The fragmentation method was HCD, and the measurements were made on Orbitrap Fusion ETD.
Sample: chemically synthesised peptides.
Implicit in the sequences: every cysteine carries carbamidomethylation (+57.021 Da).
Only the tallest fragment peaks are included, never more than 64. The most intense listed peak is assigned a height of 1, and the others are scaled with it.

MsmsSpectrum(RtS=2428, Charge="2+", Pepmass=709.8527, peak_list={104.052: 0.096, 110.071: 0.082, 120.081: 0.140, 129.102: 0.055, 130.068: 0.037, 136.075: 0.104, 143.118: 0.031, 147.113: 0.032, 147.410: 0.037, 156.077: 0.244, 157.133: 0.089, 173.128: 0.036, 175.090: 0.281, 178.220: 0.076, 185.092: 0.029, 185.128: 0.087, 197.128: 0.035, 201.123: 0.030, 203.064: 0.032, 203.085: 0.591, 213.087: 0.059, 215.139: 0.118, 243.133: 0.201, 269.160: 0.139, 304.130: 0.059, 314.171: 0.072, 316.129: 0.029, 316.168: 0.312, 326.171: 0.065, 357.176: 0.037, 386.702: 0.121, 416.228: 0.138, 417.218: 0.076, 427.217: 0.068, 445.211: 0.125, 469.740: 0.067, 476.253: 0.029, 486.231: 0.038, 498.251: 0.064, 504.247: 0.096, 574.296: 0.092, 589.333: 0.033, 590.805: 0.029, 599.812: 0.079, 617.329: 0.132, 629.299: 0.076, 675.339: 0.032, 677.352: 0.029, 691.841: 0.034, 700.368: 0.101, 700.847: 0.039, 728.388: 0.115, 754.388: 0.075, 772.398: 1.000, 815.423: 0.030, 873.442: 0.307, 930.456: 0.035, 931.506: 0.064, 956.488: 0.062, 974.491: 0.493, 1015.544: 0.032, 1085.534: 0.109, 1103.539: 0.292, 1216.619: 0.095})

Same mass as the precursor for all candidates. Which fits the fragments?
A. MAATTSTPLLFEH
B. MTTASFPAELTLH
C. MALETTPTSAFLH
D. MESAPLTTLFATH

C (MALETTPTSAFLH).

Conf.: 99%
Assignments: 772.398 y7+; 203.085 b2+; 974.491 y9+; 316.168 b3+; 873.442 y8+; 1103.539 y10+; 175.090 a2+; 156.077 y1+; 243.133 int. LE; 120.081 F immonium; 269.160 y2+; 416.228 y3+; 617.329 int. PTSAFL; 445.211 b4+; 386.702 y7++; 215.139 int. LE-CO; 104.052 M immonium; 504.247 int. PTSAF; 1216.619 y11+; 574.296 y5+; 157.133 int. AL-CO; 185.128 int. AL; 110.071 H immonium; 599.812 y11-H2O++; 417.218 a4+; 629.299 b6-H2O+; 754.388 y7-H2O+; 314.171 int. ALE; 956.488 y9-H2O+; 700.847 p-H2O++; 357.176 int. PTSA; 675.339 y6+